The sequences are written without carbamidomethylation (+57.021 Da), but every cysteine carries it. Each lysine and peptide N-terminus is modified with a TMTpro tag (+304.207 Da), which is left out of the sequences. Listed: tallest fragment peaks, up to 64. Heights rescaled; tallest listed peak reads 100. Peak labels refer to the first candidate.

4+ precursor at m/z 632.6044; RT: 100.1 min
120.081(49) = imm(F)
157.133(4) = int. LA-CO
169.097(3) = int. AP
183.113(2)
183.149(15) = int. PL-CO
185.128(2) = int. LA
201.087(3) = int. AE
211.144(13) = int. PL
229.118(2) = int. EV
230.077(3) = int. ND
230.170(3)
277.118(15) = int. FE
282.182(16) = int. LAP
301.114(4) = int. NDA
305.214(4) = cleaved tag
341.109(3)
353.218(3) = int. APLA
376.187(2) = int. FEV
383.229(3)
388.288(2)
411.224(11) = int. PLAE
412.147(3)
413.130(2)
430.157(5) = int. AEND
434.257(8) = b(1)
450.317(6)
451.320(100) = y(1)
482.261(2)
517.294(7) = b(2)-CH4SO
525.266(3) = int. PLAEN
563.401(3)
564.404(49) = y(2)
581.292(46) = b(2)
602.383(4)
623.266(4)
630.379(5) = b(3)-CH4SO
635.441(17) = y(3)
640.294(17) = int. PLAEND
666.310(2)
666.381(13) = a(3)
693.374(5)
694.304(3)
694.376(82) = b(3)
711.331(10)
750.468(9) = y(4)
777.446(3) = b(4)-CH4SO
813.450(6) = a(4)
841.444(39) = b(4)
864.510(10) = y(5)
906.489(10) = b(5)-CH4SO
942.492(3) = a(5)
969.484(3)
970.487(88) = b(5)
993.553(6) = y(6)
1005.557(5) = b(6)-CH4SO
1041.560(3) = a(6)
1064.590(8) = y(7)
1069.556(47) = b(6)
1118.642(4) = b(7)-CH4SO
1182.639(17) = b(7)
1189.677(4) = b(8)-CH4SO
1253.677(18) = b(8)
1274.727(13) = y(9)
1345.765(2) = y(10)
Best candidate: EM(ox)IFEVLAPLAENDAIK
Est. probability: 0.99
Competing matches: -
Mods: oxidation on M2
Formula: C102[13C]14H189N21[15N]4O34S
Monoisotopic mass: 2526.3901 Da
Backbone bonds with an ion: 15 of 16
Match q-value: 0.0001
Protein's organism: Rattus norvegicus
Precursor neutral mass: 2526.388 Da

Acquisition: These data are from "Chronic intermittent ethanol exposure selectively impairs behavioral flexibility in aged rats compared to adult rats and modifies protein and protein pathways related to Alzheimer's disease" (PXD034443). This one is from Rattus norvegicus. Protease used: trypsin. The instrument was Q Exactive HF.